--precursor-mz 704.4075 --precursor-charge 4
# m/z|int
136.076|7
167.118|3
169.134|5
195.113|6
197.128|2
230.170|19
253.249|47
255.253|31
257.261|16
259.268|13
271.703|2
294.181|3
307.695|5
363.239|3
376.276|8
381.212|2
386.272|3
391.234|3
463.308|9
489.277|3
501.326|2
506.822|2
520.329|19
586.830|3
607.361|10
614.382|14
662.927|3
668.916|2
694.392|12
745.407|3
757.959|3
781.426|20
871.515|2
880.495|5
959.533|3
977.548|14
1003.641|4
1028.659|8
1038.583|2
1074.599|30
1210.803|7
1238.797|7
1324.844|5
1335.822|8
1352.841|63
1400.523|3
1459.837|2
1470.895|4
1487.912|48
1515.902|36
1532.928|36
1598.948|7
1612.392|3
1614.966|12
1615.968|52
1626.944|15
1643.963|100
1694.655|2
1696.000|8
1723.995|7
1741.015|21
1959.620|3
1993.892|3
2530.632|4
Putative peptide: [TMT6plex]-RLDGK[TMT6plex]PLNYQPPPVSSSGSK[TMT6plex]
Match confidence: 0.99
Also possible: none
PTMs: a TMT 6/10/11-plex tag on the N-terminus, a TMT 6/10/11-plex tag on K5 and a TMT 6/10/11-plex tag on K20; Formula: C117[13C]12H211N30[15N]3O36; Intensity explained: 72%; Bond coverage: 16 of 19; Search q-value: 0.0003
Annotation: immonium Y at 136.076 | int PP-28 at 167.118 | int PV-28 at 169.134 | int PP at 195.113 | int PV at 197.128 | cleaved tag at 230.170 | int PPV at 294.181 | b3(2+) at 307.695 | y1 at 376.276 | int PPVS at 381.212 | b1 at 386.272 | int PPPV at 391.234 | y2 at 463.308 | y8(2+) at 489.277 | y3 at 520.329 | y4 at 607.361 | b3 at 614.382 | y5 at 694.392 | y6 at 781.426 | y7 at 880.495 | y8-18 at 959.533 | y8 at 977.548 | b5 at 1028.659 | y9 at 1074.599 | a7 at 1210.803 | b7 at 1238.797 | a8 at 1324.844 | b8-17 at 1335.822 | b8 at 1352.841 | a9 at 1487.912 | b9 at 1515.902 | a10 at 1615.968 | b10-17 at 1626.944 | b10 at 1643.963 | b11-17 at 1723.995 | b11 at 1741.015

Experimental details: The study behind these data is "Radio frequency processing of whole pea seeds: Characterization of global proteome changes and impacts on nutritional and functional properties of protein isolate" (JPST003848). Source organism: Lathyrus oleraceus subsp. oleraceus. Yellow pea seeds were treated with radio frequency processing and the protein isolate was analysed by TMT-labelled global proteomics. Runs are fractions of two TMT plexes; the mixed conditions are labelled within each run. Experimental condition: material: seed protein isolate. Peptides were generated by digestion with trypsin. Source instrument: Q Exactive.